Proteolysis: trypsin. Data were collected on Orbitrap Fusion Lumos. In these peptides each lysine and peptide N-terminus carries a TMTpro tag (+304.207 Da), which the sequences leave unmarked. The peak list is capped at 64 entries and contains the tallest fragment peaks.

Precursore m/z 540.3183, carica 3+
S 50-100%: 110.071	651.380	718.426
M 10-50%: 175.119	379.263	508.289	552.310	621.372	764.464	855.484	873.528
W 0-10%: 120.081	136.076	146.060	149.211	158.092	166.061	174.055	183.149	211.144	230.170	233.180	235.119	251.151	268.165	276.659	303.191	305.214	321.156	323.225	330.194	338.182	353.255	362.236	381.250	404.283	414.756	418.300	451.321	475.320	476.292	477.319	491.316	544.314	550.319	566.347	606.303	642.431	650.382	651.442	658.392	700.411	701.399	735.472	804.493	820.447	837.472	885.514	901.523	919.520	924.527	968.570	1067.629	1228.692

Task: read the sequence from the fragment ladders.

The uncharged mass of the precursor at m/z 540.3183 (3+) is 1617.933 Da.

Reading the y ions from the C-terminus, with water plus a proton (19.018) as the start:
y1 175.119: +156.101 = R
y2 338.182: +163.063 = Y
y4 508.289: +170.107 = a gap (could be A + V, or G + L/I, in either order)
y5 621.372: +113.083 = L/I
y6 718.426: +97.054 = P
y7 855.484: +137.058 = H
y8 968.570: +113.086 = L/I
y9 1067.629: +99.059 = V
Difference between MH+ and the last y ion: 551.31 = residues not identified by this step

The b series is read from the N-terminus and starts from a proton (1.007):
b1 362.236: +361.229 = G with the terminal +304.21
b2 552.310: +190.074 = W(+3.99)
b3 651.380: +99.070 = V
b4 764.464: +113.084 = L/I
b5 901.523: +137.059 = H

Sequence with mass gaps: GW[+3.9949]VLHPL<170.107>YR. L stands for leucine or isoleucine, which have the same mass.

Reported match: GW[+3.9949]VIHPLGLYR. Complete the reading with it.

GL accounts for the 170.107 gap (calc. 170.106).
Its calculated mass is 1617.932 Da, and the precursor gives 1617.933.

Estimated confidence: fairly confident, 90%
Fragment matches:
718.426	y6
110.071	imm(H)
651.380	b3
764.464	b4
855.484	y7
552.310	b2
508.289	y4
873.528	a5
621.372	y5
175.119	y1
968.570	y8
701.399	y6-NH3
183.149	int(PL-CO)
901.523	b5
136.076	imm(Y)
268.165	int(PLG)
305.214	cleaved tag
381.250	int(PLGL)
321.156	y2-NH3
235.119	int(HP)
251.151	int(IH)
362.236	b1
211.144	int(PL)
158.092	y1-NH3
1067.629	y9
338.182	y2
544.314	int(PLGLY)